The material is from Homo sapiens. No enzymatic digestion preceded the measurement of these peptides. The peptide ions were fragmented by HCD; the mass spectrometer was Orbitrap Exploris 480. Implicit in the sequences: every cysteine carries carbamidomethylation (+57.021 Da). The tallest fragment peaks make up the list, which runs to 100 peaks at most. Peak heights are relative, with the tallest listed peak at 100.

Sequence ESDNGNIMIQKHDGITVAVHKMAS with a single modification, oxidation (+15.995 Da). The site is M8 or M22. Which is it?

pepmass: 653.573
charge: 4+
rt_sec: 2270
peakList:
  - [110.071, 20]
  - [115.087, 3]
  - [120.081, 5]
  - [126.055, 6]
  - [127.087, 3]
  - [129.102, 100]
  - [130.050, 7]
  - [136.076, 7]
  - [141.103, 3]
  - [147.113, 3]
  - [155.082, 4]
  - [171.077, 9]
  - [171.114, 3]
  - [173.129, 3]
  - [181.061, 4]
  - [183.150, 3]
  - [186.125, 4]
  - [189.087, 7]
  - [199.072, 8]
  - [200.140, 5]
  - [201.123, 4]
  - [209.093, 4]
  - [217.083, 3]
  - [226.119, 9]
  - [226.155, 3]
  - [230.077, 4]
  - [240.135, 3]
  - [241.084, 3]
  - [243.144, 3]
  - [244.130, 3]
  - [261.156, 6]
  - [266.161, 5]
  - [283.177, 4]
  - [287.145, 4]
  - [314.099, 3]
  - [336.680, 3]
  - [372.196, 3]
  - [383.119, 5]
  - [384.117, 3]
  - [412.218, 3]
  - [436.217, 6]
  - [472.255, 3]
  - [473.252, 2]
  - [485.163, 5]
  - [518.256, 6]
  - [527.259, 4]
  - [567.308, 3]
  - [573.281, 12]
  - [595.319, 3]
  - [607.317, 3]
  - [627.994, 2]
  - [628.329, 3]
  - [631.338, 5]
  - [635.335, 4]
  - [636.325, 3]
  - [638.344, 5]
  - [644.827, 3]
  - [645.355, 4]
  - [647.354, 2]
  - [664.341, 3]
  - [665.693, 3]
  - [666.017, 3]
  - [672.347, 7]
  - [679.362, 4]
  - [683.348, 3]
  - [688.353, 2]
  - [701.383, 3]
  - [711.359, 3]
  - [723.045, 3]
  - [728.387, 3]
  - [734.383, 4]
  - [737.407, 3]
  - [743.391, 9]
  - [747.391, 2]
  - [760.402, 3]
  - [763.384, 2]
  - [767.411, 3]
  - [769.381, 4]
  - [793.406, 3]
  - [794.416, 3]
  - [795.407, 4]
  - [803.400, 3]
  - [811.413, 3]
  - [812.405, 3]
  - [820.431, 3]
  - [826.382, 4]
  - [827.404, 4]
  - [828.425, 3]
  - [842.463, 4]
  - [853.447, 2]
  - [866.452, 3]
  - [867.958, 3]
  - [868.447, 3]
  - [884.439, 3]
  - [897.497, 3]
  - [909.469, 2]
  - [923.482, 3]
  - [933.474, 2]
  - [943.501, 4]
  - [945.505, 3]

The modified site is M8, giving ESDNGNIM(ox)IQKHDGITVAVHKMAS. M8, not M22, is consistent with y5 at 573.281, y6 at 672.347 and y7 at 743.391.

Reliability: 99%
Marked peaks:
110.071 → immonium H
573.281 → y5
743.391 → y7
199.072 → b2-H2O
672.347 → y6
189.087 → a2
436.217 → y4
485.163 → b5-H2O
826.382 → b15-NH3 2+
943.501 → y9
842.463 → y8
287.145 → y5 2+
683.348 → y13 2+
628.329 → y17 3+ isotope
812.405 → b22 3+
372.196 → y7 2+
665.693 → y18 3+
336.680 → y6 2+
314.099 → b3-H2O
811.413 → y15 2+
867.958 → y16 2+
217.083 → b2
472.255 → y9 2+
747.391 → y14 2+
627.994 → y17 3+